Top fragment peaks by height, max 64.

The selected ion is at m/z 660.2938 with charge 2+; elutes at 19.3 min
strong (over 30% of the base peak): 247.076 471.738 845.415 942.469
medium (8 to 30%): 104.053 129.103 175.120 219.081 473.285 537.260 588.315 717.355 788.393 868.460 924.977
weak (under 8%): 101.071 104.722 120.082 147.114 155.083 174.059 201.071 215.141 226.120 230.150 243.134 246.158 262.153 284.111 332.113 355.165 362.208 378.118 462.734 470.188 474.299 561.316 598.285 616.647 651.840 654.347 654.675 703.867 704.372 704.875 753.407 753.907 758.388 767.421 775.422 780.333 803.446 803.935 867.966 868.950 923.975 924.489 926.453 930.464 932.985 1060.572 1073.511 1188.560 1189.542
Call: MDMPGAEDNLAR 99%
PTMs: none
Calculated monoisotopic mass: 1318.5646 Da
Error: +6.4 ppm
Protein's organism: Acididesulfobacillus acetoxydans
Measured neutral mass: 1318.573 Da
What each peak is: 104.053 imm. M | 155.083 int. PG | 175.120 y(1) | 219.081 a(2) | 226.120 int. PGA | 246.158 y(2) | 247.076 b(2) | 355.165 int. PGAE | 378.118 b(3) | 462.734 y(9)-H2O++ | 470.188 int. PGAED | 471.738 y(9)++ | 473.285 y(4) | 537.260 y(10)++ | 588.315 y(5) | 717.355 y(6) | 788.393 y(7) | 845.415 y(8) | 942.469 y(9) | 1073.511 y(10)

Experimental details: The sample was obtained from Acididesulfobacillus acetoxydans. Acididesulfobacillus acetoxydans, an acidophilic sulfate reducer, was grown with nitrate or sulfate as electron acceptor to find enzymes of dissimilatory nitrate reduction to ammonium. Comparative proteomics of four biological replicates per condition was performed. Recorded for this sample: strain: DSM 29876; material: cells; medium: anoxic basal medium with glycerol and yeast extract; time: mid-exponential phase; treatment: nitrate as electron acceptor (20 mM nitrate). Protein cleavage by trypsin. Peptides were fragmented with HCD and the spectra were recorded on Orbitrap Exploris 480.